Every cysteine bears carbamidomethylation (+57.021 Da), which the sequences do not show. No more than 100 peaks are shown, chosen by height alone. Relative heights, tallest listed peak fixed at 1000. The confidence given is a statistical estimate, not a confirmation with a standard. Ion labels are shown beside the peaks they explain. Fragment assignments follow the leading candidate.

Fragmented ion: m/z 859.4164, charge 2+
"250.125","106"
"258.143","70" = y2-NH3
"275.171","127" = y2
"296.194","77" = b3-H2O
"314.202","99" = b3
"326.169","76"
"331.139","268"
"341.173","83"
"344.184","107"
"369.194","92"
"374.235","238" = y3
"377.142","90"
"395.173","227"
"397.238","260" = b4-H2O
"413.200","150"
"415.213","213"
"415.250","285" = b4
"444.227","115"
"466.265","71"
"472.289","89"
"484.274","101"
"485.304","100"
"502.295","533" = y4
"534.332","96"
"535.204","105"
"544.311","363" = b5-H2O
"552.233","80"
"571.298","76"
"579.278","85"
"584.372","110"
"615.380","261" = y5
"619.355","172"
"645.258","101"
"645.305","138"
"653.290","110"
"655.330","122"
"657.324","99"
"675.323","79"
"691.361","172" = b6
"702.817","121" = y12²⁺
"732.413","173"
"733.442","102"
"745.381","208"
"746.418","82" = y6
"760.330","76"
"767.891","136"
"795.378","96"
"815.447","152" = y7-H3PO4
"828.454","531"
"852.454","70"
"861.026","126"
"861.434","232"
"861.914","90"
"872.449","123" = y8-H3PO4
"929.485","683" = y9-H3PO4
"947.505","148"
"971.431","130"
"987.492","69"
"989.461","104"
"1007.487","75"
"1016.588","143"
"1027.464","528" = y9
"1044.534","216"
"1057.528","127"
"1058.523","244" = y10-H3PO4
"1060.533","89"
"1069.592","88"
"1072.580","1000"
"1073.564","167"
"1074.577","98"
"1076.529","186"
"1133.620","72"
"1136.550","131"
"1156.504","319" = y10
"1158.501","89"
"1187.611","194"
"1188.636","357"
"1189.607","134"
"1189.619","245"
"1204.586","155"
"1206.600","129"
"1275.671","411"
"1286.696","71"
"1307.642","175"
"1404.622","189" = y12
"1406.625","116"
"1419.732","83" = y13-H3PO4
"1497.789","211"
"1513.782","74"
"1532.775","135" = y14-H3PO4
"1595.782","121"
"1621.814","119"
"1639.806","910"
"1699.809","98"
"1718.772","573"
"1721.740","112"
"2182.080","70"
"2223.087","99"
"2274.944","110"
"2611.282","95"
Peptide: SLITFEGGS[+79.9663]MIQVQK
How sure: almost certain, 98%
Close rivals: none in contention
Modifications: phosphorylation on S9
Elemental formula: C72H121N18O26PS
Protein: Fatty acid-binding protein 9 (Fabp9, O08716)
Neutral mass: 1716.818 Da

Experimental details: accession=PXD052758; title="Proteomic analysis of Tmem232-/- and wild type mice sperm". The sample comes from Mus musculus. Sample details: material: sperm from caudal epididymis; time: 8 weeks old; multiplexed genotypes: Tmem232 knockout and wild type. Proteins were digested with trypsin. Measured on timsTOF Pro. The software merged each recognised isotope cluster into one peak at charge 1.